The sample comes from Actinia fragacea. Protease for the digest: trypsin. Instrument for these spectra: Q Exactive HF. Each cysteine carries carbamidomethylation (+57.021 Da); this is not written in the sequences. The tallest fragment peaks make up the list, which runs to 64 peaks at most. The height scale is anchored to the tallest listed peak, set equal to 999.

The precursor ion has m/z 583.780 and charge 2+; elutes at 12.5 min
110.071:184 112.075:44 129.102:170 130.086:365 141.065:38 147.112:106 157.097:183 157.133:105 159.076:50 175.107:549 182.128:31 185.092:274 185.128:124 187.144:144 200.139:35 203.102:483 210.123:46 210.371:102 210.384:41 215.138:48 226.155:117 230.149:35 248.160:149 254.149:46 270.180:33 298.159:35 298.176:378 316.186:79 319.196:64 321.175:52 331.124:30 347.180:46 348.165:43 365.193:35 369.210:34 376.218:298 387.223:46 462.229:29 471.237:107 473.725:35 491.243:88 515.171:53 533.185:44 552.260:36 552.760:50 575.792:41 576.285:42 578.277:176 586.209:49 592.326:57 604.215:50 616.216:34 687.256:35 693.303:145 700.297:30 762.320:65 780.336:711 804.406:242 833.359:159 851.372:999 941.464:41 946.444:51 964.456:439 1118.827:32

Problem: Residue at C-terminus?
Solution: Lysine, K.

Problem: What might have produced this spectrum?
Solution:
#1 TTIASDSDGATK | confident, 99%

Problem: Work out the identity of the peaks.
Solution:
129.10	y1-H2O
130.09	y1-NH3
141.07	int AS-H2O
147.11	y1
157.13	int IA-CO
159.08	int AS
175.11	a2
185.09	b2-H2O
185.13	int IA
187.14	int TI-CO
203.10	b2
215.14	int TI
230.15	y2-H2O
248.16	y2
298.18	b3-H2O
316.19	b3
319.20	y3
331.12	int SDGA
369.21	b4-H2O
376.22	y4
387.22	b4
473.73	y10-H2O++
491.24	y5
578.28	y6
693.30	y7
762.32	y8-H2O
780.34	y8
833.36	y9-H2O
851.37	y9
946.44	y10-H2O
964.46	y10

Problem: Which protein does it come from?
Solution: Glutamic acid-rich protein-like (LOC116293607, A0A6P8HPD5, Actinia tenebrosa), residues 68 to 79.